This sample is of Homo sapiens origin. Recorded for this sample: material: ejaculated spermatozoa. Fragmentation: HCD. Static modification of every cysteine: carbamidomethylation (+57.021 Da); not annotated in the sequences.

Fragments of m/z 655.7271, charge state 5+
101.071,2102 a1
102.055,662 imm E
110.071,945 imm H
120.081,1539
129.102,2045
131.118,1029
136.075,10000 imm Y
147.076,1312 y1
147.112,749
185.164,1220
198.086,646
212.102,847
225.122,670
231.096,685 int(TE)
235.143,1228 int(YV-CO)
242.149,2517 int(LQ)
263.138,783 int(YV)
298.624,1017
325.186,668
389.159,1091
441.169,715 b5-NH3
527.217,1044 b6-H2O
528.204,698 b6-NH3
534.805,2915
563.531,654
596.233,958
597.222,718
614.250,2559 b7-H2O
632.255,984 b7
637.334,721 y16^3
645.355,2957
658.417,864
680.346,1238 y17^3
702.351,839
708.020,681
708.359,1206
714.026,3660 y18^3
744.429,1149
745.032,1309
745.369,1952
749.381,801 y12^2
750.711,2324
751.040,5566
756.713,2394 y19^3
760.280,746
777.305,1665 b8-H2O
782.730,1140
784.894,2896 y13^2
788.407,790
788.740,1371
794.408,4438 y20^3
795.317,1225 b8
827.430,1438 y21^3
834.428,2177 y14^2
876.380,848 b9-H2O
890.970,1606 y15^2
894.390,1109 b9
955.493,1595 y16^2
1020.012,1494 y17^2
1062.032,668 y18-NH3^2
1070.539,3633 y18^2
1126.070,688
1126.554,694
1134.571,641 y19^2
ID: QGGSQSSYVLQTEELVANKQQRETKNSHQ
Conf.: 90%
Modifications: none
Chemical formula: C135H220N44O51
Calculated monoisotopic mass: 3273.5974 Da
Explained intensity: 60%
Backbone bonds with an ion: 12 of 28
Protein's organism: Homo sapiens
Order not fixed by the main ion series: Q1-S7, N18-H28